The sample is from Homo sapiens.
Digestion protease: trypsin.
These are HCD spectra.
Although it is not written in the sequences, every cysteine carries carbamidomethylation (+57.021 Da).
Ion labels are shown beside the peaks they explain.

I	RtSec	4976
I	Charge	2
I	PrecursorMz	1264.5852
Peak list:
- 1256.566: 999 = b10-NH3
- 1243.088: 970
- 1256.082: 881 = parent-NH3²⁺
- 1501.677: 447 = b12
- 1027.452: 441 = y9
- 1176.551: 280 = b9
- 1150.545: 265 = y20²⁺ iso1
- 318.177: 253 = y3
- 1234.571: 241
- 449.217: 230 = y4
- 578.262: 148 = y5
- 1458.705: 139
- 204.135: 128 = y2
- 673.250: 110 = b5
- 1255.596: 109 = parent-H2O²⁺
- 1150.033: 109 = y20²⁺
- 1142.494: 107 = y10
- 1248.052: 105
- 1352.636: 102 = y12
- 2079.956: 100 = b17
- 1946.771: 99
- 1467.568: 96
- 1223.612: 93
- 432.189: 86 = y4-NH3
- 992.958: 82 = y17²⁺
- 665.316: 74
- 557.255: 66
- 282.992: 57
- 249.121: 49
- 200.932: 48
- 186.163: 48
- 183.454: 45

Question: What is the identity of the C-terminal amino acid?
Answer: K, lysine.

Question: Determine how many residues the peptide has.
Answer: The peptide has 21 residues.

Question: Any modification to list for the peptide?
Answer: Yes, list carbamylation on the N-terminus.

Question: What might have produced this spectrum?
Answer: [Carbamyl]-WAENEFSLRPIDSNTFEMNGK
Conf.: 99%

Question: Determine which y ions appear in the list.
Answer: y2, y3, y4, y5, y9, y10, y12, y17 and y20.

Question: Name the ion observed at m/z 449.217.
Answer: The ion y4 accounts for m/z 449.217: the last 4 residues (MNGK), charge 1+.

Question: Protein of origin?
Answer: Transcription factor ETV6 (ETV6, P41212), residues 72 to 92.

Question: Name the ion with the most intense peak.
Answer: The signal at m/z 1256.566 corresponds to b10-NH3, namely the first 10 residues (WAENEFSLRP), charge 1+ after loss of ammonia.